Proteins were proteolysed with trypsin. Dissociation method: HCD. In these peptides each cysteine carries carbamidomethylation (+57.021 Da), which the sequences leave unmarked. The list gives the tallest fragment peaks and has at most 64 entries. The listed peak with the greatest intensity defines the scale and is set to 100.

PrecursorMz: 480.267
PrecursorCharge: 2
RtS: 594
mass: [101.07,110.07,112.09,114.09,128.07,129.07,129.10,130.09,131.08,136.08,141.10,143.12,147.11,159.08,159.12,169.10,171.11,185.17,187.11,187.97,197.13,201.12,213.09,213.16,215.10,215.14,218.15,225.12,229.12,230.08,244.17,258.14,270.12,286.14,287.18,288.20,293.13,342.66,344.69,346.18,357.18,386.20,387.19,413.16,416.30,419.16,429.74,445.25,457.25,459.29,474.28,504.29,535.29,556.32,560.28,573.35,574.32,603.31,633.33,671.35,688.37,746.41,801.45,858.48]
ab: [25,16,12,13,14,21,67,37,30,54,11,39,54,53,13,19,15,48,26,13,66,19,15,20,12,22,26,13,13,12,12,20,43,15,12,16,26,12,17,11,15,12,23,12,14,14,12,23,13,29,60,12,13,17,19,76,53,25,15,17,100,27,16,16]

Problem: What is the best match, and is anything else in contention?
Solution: TGLDVGRNK
Probability correct: 99%
Next best: -

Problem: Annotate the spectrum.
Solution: 112.09 (Imm-R-NH3), 129.10 (y1-H2O), 130.09 (y1-NH3), 131.08 (a2), 147.11 (y1), 159.08 (b2), 244.17 (a3), 286.14 (int(GLD)), 287.18 (y5++), 344.69 (y6++), 387.19 (b4), 429.74 (y8++), 457.25 (y4-NH3), 474.28 (y4), 556.32 (y5-NH3), 573.35 (y5), 671.35 (y6-NH3), 688.37 (y6), 801.45 (y7), 858.48 (y8)

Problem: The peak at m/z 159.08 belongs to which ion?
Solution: The signal at m/z 159.08 is annotated b2: the first 2 residues (TG), charge 1+.